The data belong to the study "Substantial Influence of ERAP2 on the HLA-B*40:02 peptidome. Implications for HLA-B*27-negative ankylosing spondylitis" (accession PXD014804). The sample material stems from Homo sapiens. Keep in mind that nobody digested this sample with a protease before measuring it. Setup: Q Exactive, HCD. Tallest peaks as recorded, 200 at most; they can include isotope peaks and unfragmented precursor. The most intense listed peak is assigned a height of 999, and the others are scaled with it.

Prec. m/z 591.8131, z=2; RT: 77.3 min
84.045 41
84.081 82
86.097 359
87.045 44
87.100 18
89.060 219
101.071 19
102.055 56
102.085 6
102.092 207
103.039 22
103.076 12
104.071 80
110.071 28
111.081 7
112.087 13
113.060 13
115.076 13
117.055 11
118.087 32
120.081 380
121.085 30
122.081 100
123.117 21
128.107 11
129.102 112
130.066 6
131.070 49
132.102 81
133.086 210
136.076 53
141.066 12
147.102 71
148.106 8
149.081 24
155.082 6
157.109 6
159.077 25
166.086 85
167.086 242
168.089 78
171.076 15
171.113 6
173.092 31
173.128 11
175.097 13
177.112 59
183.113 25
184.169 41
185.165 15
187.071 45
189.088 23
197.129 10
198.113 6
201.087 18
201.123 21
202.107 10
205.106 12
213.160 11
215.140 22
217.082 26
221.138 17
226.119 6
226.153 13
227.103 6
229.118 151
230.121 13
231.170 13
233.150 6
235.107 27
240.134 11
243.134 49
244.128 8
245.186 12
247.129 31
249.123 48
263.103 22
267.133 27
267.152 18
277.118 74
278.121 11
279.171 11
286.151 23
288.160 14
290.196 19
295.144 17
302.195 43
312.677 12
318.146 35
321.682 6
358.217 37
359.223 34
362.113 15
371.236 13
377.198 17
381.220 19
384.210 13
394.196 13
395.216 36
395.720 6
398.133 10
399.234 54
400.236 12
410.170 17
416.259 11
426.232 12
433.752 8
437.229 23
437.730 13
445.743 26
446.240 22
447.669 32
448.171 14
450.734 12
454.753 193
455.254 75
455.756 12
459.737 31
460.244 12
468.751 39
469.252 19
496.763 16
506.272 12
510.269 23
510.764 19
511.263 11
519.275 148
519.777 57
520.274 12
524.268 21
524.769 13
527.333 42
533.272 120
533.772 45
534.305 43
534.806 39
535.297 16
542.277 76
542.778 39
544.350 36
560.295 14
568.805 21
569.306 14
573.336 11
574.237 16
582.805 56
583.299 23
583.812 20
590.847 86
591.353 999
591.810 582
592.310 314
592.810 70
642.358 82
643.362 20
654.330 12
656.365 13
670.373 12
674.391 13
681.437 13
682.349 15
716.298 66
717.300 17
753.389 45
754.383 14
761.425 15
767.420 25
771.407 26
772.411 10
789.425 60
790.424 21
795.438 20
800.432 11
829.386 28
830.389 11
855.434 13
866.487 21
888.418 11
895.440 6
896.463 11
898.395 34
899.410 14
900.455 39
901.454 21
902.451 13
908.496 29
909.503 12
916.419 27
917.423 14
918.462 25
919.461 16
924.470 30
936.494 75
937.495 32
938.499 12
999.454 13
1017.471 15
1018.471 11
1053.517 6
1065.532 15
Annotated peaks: 118.087 -> y1 | 247.129 -> y2 | 394.196 -> y3 | 286.151 -> b2 | 399.234 -> b3 | 527.333 -> b4 | 642.358 -> b5 | 321.682 -> b5^2 | 789.425 -> b6 | 395.216 -> b6^2 | 936.494 -> b7 | 468.751 -> b7^2 | 1065.532 -> b8 | 533.272 -> b8^2 | 229.118 -> y2-18 | 381.220 -> b3-18 | 312.677 -> b5-18^2 | 524.268 -> b8-18^2 | 371.236 -> a3 | 908.496 -> a7 | 582.805 -> parent-18^2 | 583.299 -> parent-17^2 | 591.810 -> parent^2 | 410.170 -> internal DFF | 84.045 -> E-18 immonium | 84.081 -> K-17 immonium | 86.097 -> L/I immonium | 102.055 -> E immonium | 112.087 -> R-17 immonium | 120.081 -> F immonium | 87.100 -> L/I immonium isotope | 121.085 -> F immonium isotope | 230.121 -> y2-18 isotope | 395.720 -> b6^2 isotope | 400.236 -> b3 isotope | 469.252 -> b7^2 isotope | 524.769 -> b8-18^2 isotope | 533.772 -> b8^2 isotope | 592.310 -> parent^2 isotope | 592.810 -> parent^2 2nd isotope | 643.362 -> b5 isotope | 790.424 -> b6 isotope | 909.503 -> a7 isotope | 937.495 -> b7 isotope | 938.499 -> b7 2nd isotope
ID: REIKDFFEV - very high
Mods: none | Calculated mass: 1181.6081 Da | Mass error: +3.0 ppm | Matched intensity: 35% | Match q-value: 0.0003 | Protein's organism: Homo sapiens